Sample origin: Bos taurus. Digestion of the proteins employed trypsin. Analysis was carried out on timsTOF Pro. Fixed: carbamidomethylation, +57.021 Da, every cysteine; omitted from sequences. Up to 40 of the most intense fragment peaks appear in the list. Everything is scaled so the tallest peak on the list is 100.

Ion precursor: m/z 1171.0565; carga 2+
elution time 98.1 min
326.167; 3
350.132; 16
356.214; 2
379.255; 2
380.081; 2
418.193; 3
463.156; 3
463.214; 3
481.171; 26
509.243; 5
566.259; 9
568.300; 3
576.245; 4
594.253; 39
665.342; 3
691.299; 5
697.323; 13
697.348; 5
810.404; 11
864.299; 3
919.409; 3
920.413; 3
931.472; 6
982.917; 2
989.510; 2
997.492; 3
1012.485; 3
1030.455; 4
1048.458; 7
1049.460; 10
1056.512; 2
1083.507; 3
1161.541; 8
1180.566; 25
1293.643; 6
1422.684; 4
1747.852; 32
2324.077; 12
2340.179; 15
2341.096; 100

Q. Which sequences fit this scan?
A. SDFMLPDLELPSWLSTGNYR
ID confidence: very high, 99%
Other contenders: none found

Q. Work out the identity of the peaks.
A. y4 509.243, y6 697.323, y7 810.404, y9 1083.507, y10 1180.566, y11 1293.643, y12 1422.684, y15 1747.852, b3 350.132, b4 481.171, b5 594.253, b8 919.409, b9 1048.458, b10 1161.541, b4-H2O 463.156, b5-H2O 576.245, b9-H2O 1030.455, a5 566.259, p 2341.096, int(LPD) 326.167, int(LEL) 356.214, int(PDLELP) 665.342, b8 iso1 920.413

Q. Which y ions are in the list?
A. y4, y6, y7, y9, y10, y11, y12 and y15.

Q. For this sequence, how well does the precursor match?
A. The error is -4.8 ppm, given a calculated m/z of 1171.0621.